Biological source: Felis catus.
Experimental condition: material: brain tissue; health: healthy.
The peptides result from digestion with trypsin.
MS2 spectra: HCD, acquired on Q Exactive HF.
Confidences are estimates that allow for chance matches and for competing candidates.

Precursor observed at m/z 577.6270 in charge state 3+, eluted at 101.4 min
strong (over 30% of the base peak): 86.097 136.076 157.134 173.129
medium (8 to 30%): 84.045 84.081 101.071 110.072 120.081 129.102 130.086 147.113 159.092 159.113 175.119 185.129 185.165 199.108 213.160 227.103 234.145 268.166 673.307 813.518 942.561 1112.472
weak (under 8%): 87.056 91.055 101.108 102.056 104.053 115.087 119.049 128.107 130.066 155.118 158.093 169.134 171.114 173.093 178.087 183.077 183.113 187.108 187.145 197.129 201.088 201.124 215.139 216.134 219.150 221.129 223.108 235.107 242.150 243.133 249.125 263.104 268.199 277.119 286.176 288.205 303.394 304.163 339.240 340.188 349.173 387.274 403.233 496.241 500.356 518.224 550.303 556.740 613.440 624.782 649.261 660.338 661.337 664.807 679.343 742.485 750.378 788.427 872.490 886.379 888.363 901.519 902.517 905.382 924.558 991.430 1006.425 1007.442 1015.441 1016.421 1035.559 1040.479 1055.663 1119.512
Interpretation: SVVSWHYLINEIDR - 90%
Mods: none; Chemical formula: C79H119N21O23; Error: -11.3 ppm; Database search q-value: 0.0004; Source protein: Dystonin (DST, A0ABI7WZP0); Taxon: Felis catus; Residues the ladder does not order: S1-V2, S4-H6, L8-E11, I12-D13
Identified fragments: imm(E-H2O) 84.045, imm(L/I) 86.097, imm(N) 87.056, imm(E) 102.056, imm(H) 110.072, imm(Y) 136.076, y1-NH3 158.093, imm(W) 159.092, a2 159.113, y1 175.119, b2 187.108, b3-H2O 268.166, b3 286.176, y3 403.233, y7 872.490, y8 1035.559